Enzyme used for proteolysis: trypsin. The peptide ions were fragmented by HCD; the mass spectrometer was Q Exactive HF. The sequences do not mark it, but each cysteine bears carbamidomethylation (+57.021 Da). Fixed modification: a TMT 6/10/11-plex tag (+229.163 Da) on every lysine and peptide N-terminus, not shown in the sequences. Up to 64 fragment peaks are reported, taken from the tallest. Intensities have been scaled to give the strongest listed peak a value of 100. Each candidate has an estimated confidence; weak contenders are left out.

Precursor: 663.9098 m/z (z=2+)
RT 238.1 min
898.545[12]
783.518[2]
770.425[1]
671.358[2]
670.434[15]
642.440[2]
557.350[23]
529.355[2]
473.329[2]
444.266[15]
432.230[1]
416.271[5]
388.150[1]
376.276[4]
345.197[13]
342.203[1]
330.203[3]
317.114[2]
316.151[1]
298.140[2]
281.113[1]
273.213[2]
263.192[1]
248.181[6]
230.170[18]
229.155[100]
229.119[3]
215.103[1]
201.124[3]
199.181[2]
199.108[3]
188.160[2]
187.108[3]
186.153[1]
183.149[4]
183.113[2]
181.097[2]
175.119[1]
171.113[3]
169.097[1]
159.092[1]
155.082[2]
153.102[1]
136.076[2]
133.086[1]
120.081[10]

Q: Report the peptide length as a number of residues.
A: Peptide length = 10 residues.

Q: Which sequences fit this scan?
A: DVLLLDVTPL [99%]

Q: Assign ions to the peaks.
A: int TP-CO = 171.113, int TP-H2O = 181.097, int VT-H2O = 183.113, int DV-CO = 187.108, int TP = 199.108, int VT = 201.124, int DV = 215.103, int LD = 229.119, y2 = 229.155, intact tag = 230.170, int DVT-H2O = 298.140, int DVT = 316.151, y3 = 330.203, int LLD = 342.203, b1 = 345.197, a2 = 416.271, b2 = 444.266, a3 = 529.355, b3 = 557.350, a4 = 642.440, b4 = 670.434, b5 = 783.518, b6 = 898.545